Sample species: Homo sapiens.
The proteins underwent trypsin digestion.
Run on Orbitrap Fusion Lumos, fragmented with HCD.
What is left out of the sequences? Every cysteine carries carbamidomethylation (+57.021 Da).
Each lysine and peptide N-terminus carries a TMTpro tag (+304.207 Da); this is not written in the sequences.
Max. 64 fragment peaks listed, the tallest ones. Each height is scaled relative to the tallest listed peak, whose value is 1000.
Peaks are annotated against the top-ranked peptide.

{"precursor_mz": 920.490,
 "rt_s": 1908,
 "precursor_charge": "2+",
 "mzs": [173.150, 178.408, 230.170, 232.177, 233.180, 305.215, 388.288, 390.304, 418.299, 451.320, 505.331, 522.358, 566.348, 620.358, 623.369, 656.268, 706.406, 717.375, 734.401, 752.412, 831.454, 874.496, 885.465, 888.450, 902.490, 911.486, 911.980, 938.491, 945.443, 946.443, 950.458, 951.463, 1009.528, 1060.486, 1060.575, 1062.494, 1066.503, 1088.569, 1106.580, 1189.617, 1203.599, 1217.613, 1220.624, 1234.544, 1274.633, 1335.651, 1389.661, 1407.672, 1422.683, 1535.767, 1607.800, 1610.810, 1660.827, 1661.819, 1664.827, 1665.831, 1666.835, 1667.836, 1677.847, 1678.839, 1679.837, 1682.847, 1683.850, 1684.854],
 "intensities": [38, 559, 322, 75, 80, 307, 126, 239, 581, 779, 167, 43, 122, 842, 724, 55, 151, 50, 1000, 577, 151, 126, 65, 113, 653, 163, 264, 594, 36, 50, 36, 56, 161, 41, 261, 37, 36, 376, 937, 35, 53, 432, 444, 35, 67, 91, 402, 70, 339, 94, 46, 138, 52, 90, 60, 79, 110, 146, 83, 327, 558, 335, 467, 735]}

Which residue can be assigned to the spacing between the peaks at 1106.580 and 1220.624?
Peak-to-peak difference 114.044; matches asparagine (N), residue mass 114.043.

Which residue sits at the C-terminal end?
Lysine (K)

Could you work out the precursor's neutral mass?
The m/z less the proton mass (1.00728), all multiplied by 2, is 1838.965 Da.

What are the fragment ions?
451.320 y1+, 566.348 y2+, 623.369 y3+, 752.412 y4+, 938.491 y5+, 1009.528 y6+, 1106.580 y7+, 1220.624 y8+, 1335.651 y9+, 1422.683 y10+, 418.299 b1+, 505.331 b2+, 620.358 b3+, 734.401 b4+, 831.454 b5+, 902.490 b6+, 1088.569 b7+, 1217.613 b8+, 1274.633 b9+, 1389.661 b10+, 1203.599 y8-NH3+, 717.375 b4-NH3+, 885.465 b6-NH3+, 390.304 a1+, 706.406 a4+, 874.496 a6+, 1060.575 a7+, 1189.617 a8+, 911.486 prec-H2O++, 911.980 prec-NH3++, 656.268 int. PAWEGD, 305.215 intact tag

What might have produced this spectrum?
LSDNPAWEGDK
ID confidence: near certain, 99%
Other candidates: none close

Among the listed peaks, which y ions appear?
y1, y2, y3, y4, y5, y6, y7, y8, y9 and y10.